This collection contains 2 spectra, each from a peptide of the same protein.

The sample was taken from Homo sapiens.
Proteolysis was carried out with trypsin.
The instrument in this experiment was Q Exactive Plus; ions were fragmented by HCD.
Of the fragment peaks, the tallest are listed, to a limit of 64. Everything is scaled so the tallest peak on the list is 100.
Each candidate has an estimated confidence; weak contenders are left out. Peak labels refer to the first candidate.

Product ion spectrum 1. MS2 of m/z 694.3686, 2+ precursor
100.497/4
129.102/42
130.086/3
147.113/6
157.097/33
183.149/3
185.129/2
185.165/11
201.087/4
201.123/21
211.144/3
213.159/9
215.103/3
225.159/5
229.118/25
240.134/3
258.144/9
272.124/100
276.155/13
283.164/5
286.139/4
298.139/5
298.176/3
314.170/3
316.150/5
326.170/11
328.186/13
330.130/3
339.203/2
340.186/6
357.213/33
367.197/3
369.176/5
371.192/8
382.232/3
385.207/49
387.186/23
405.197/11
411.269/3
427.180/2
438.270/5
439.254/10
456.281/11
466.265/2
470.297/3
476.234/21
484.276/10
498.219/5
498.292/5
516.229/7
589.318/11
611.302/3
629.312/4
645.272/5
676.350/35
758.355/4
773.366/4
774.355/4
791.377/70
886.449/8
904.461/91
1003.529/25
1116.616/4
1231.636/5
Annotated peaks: 147.113 y1 +K, 276.155 y2 +E, 405.197 y3 +E, 476.234 y4 +A, 589.318 y5 +L, 676.350 y6 +S, 791.377 y7 +N[Deamidated], 904.461 y8 +L, 1003.529 y9 +V, 1116.616 y10 +L, 1231.636 y11 +D, 157.097 b2 +GV, 272.124 b3 +D, 385.207 b4 +L, 484.276 b5 +V, 130.086 y1-17, 258.144 y2-18, 387.186 y3-18, 773.366 y7-18, 774.355 y7-17, 886.449 y8-18, 367.197 b4-18, 466.265 b5-18, 129.102 a2, 357.213 a4, 456.281 a5, 185.129 internal LA, 185.165 internal LV-28, 201.087 internal AE, 201.123 internal SL, 213.159 internal LV, 215.103 internal VD, 229.118 internal DL, 298.139 internal LN[Deamidated]S-18, 314.170 internal LAE, 316.150 internal LN[Deamidated]S, 328.186 internal VDL, 330.130 internal AEE
Best hit: GVDLVLN[Deamidated]SLAEEK 0.99

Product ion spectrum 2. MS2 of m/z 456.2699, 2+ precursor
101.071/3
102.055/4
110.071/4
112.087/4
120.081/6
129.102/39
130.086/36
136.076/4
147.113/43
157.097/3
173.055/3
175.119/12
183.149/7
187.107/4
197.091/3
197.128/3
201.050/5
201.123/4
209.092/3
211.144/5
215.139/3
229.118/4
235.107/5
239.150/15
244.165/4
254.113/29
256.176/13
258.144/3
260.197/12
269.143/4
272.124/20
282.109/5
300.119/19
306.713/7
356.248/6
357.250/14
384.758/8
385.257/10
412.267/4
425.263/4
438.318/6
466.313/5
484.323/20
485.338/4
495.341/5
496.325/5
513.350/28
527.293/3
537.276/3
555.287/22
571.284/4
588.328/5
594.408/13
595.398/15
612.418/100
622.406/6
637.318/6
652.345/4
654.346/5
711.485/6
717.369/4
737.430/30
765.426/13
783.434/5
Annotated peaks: 147.113 y1 +K, 260.197 y2 +L, 357.250 y3 +P, 513.350 y4 +R, 612.418 y5 +V, 306.713 y5^2+, 711.485 y6 +V, 356.248 y6^2+, 384.758 y7^2+ +G, 201.050 b2 +[Formyl]-DG, 300.119 b3 +V, 555.287 b5 +VR, 652.345 b6 +P, 765.426 b7 +L, 129.102 y1-18, 130.086 y1-17, 495.341 y4-18, 496.325 y4-17, 282.109 b3-18, 537.276 b5-18, 269.143 b5-18^2+, 173.055 a2, 272.124 a3, 527.293 a5, 737.430 a7, 157.097 internal GV, 183.149 internal PL-28, 211.144 internal PL, 256.176 internal VR, 412.267 internal GVVR, 466.313 internal VRPL, 112.087 imm(R-17)
Best hit: [Formyl]-DGVVRPLK 0.90

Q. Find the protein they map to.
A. Fatty acid synthase (FASN, P49327).